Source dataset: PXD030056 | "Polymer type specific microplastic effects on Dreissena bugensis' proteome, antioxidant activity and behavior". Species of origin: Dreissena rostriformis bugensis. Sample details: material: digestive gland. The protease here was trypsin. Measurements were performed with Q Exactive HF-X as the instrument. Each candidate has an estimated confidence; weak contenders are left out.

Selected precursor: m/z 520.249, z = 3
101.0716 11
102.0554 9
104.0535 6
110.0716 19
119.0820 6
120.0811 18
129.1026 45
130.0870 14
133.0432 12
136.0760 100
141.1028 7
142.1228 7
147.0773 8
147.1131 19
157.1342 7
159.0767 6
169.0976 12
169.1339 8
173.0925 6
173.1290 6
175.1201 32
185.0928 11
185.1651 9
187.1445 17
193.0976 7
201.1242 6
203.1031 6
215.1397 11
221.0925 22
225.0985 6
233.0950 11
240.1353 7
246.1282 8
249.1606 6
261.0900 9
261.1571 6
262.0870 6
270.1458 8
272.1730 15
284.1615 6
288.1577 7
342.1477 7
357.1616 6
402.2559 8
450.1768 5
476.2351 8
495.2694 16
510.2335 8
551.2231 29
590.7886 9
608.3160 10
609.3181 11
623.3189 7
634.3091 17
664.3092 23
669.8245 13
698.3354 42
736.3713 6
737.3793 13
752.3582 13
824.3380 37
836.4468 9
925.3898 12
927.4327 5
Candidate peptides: {"YGASTQFEASDARR": 0.99}
Elemental formula: C65H99N21O24
Calculated monoisotopic mass: 1557.7172 Da
Explained intensity: 35%
Bond coverage: 7 of 13
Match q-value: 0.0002
Observed mass: 1557.725 Da
Residues whose order the peaks leave open: T5-Q6, F7-D11, A12-R13
Peak annotations: y1 (175.1201), y3 (402.2559), y8++ (476.2351), y10++ (590.7886), y11++ (634.3091), y12++ (669.8245), y13++ (698.3354), b2 (221.0925), a2 (193.0976), imm Q (101.0716), imm E (102.0554), imm F (120.0811), imm Y (136.0760)